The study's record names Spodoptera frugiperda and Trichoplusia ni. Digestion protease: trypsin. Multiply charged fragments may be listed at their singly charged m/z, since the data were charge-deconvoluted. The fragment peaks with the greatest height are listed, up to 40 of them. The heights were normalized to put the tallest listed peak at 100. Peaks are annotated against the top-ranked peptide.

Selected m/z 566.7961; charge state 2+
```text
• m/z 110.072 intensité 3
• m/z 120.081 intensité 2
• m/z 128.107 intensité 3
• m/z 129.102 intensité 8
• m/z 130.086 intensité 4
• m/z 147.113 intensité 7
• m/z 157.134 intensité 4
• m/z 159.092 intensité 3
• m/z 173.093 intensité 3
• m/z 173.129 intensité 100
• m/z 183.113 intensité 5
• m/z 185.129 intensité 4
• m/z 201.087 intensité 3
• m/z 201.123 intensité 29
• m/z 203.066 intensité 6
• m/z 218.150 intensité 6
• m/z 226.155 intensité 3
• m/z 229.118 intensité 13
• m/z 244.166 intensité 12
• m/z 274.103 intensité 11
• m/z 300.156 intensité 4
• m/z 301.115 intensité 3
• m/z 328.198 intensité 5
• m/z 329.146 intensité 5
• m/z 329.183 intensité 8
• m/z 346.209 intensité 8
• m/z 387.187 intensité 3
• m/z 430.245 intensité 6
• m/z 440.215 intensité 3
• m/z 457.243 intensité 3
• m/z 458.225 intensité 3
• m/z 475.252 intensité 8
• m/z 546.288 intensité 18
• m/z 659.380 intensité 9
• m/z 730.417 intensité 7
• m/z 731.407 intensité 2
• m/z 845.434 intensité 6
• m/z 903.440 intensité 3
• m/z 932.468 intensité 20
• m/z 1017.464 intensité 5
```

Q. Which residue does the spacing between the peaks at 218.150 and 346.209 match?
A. Taking the difference yields 128.059, in agreement with glutamine (Q), residue mass 128.059.

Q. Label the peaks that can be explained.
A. 147.11 -> y1+, 218.15 -> y2+, 346.21 -> y3+, 475.25 -> y4+, 546.29 -> y5+, 845.43 -> y8+, 932.47 -> y9+, 201.12 -> b2+, 129.10 -> y1-H2O+, 130.09 -> y1-NH3+, 328.20 -> y3-H2O+, 329.18 -> y3-NH3+, 457.24 -> y4-H2O+, 458.23 -> y4-NH3+, 183.11 -> b2-H2O+, 173.13 -> a2+, 157.13 -> internal AL-CO, 173.09 -> internal AE-CO, 185.13 -> internal AL, 201.09 -> internal AE, 203.07 -> internal SD, 274.10 -> internal SDA, 300.16 -> internal DAL, 329.15 -> internal AEQ, 387.19 -> internal LSDA

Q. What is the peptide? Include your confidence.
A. SLSDALAEQAK, near certain, 99%